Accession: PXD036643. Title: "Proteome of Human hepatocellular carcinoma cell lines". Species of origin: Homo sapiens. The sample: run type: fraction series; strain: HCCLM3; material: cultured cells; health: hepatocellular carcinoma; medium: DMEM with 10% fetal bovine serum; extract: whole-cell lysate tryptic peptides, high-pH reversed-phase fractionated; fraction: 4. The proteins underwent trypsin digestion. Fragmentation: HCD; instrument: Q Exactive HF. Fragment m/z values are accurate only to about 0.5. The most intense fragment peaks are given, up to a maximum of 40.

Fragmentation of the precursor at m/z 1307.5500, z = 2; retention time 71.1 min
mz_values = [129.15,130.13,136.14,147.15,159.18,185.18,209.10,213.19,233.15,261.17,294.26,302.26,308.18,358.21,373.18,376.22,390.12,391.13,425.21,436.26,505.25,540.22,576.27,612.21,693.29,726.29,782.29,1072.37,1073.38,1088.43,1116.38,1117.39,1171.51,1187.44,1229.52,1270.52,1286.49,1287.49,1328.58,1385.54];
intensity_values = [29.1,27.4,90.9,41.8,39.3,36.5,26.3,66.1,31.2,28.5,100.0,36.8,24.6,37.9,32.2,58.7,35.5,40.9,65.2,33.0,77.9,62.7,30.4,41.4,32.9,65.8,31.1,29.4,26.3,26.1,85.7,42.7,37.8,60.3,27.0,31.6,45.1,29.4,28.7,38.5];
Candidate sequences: {"DPYEAC[Carbamidomethyl]DGAHAVVIC[Carbamidomethyl]TEWDMFK": "high"}
PTMs: carbamidomethylation on C6 and carbamidomethylation on C15; Formula: C114H164N28O37S3; Calculated monoisotopic mass: 2613.0974 Da; Precursor error: -4.6 ppm; Cleavages seen: 12 of 21; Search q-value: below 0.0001; Source protein: UDP-glucose 6-dehydrogenase (UGDH, O60701); Residues: 400-421; Taxon: Homo sapiens
Labelled peaks: 294.26 = y2, 136.14 = imm(Y), 1116.38 = b10 or y8, 505.25 = b4, 213.19 = b2, 726.29 = y5, 425.21 = y3, 540.22 = y4, 1187.44 = b11, 376.22 = b3, 1286.49 = b12, 147.15 = y1, 159.18 = imm(W), 1385.54 = b13, 358.21 = b3-18, 185.18 = a2, 693.29 = b13^2, 576.27 = b5, 1287.49 = b12 iso1, 129.15 = y1-18, 1328.58 = y10, 1229.52 = y9, 1088.43 = a10